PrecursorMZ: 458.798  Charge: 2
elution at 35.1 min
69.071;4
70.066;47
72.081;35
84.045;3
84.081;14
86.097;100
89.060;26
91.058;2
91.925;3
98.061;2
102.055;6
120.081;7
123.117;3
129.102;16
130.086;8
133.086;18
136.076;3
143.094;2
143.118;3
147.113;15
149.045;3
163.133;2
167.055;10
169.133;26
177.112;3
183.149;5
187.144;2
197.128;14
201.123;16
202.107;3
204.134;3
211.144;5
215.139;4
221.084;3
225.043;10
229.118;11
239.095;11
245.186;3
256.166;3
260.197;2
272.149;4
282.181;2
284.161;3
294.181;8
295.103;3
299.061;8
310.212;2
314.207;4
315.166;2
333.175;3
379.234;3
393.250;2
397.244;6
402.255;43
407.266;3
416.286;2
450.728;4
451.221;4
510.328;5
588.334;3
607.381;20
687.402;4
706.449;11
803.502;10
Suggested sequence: IPVSLLFK
Match probability: 99%
PTMs: none
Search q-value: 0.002
Protein match: Cupin 2 conserved barrel domain protein (Cthe_0552, A3DCV9)
Residues: 47-54
Identified fragments:
69.071;4 = n/a
70.066;47 = Imm-P
72.081;35 = Imm-V
84.045;3 = n/a
84.081;14 = Imm-K-NH3
86.097;100 = Imm-L/I
89.060;26 = n/a
91.058;2 = n/a
91.925;3 = n/a
98.061;2 = n/a
102.055;6 = n/a
120.081;7 = Imm-F
123.117;3 = n/a
129.102;16 = y1-H2O
130.086;8 = y1-NH3
133.086;18 = n/a
136.076;3 = n/a
143.094;2 = n/a
143.118;3 = n/a
147.113;15 = y1
149.045;3 = n/a
163.133;2 = n/a
167.055;10 = n/a
169.133;26 = internal PV-CO
177.112;3 = n/a
183.149;5 = a2
187.144;2 = n/a
197.128;14 = internal PV
201.123;16 = internal SL
202.107;3 = n/a
204.134;3 = n/a
211.144;5 = b2
215.139;4 = n/a
221.084;3 = n/a
225.043;10 = n/a
229.118;11 = n/a
239.095;11 = n/a
245.186;3 = n/a
256.166;3 = n/a
260.197;2 = n/a
272.149;4 = n/a
282.181;2 = n/a
284.161;3 = internal PVS
294.181;8 = y2
295.103;3 = n/a
299.061;8 = n/a
310.212;2 = b3
314.207;4 = internal SLL
315.166;2 = n/a
333.175;3 = n/a
379.234;3 = b4-H2O
393.250;2 = y7-H2O 2+
397.244;6 = b4
402.255;43 = y7 2+
407.266;3 = y3
416.286;2 = n/a
450.728;4 = n/a
451.221;4 = n/a
510.328;5 = b5
588.334;3 = n/a
607.381;20 = y5
687.402;4 = n/a
706.449;11 = y6
803.502;10 = y7

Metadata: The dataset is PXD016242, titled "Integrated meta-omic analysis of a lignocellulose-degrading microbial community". Sample conditions: organism: SEM1b microbial consortium (Ruminiclostridium thermocellum, Coprothermobacter proteolyticus, Methanothermobacter thermautotrophicus and others); material: cells from culture; medium: spruce cellulose medium; time: 13 h. Digestion protease: trypsin. The measurements used Q Exactive as the mass spectrometer and HCD for fragmentation.